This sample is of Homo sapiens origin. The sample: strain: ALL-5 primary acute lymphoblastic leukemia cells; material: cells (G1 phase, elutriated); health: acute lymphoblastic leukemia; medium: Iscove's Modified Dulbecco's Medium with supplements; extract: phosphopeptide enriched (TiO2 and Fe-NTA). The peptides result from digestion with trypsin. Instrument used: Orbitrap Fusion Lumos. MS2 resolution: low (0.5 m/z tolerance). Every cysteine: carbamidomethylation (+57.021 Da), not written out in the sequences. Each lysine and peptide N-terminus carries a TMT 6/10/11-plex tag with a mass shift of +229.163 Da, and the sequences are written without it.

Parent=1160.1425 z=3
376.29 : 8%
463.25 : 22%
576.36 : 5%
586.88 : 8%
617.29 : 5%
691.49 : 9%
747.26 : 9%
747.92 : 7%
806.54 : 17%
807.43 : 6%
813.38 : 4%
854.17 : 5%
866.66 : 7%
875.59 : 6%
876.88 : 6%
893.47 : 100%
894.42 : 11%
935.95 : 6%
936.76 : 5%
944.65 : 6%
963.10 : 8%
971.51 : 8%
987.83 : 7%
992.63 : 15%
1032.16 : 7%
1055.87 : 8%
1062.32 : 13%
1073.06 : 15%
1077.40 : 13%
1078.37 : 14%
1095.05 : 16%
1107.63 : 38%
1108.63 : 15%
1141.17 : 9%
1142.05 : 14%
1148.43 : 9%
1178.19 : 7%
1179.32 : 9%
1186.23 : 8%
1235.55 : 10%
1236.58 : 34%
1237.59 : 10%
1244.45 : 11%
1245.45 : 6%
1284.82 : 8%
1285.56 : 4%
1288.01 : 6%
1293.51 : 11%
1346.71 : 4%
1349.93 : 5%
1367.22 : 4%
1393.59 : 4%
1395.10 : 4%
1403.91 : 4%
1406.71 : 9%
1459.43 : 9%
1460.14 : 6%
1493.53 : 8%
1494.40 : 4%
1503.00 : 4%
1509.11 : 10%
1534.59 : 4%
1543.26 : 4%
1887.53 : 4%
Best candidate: QQTCTDNTGDS[+79.9663]DDS[+79.9663]ASGIEDVSDDLSK (weak); QQTCTDNTGDS[+79.9663]DDSAS[+79.9663]GIEDVSDDLSK (very weak); QQTCTDNTGDSDDS[+79.9663]AS[+79.9663]GIEDVSDDLSK (very weak); QQTCTDNT[+79.9663]GDSDDS[+79.9663]ASGIEDVSDDLSK (very weak)
Source protein: Terminal uridylyltransferase 4 (TUT4, Q5TAX3)
Position in protein: 215-241
Taxon: Homo sapiens
Neutral mass: 3477.406 Da
Peak labels, assuming the first: y_6 (893.47); y_8 (1107.63); y_9 (1236.58); y_2 (463.25); y_5 (806.54); y_7 (992.63); b_18-98^2+ (1073.06); y_8 isotope (1108.63); y_19-18^2+ (1142.05); b_7 (1077.40); y_6 isotope (894.42); b_21^2+ (1293.51); y_9 isotope (1237.59); b_9 (1235.55); y_11 (1406.71); b_25-98^2+ (1459.43); b_4 (747.26); y_4 (691.49); b_19^2+ (1186.23); y_12 (1493.53); y_1 (376.29); y_17-18^2+ (1055.87); y_14^2+ (866.66); b_16-98^2+ (987.83); b_15-98^2+ (944.65); y_5 isotope (807.43); b_22-98^2+ (1288.01); y_3 (576.36); y_12 isotope (1494.40); b_12-98 (1534.59); b_26-18^2+ (1543.26); b_26-98^2+ (1503.00)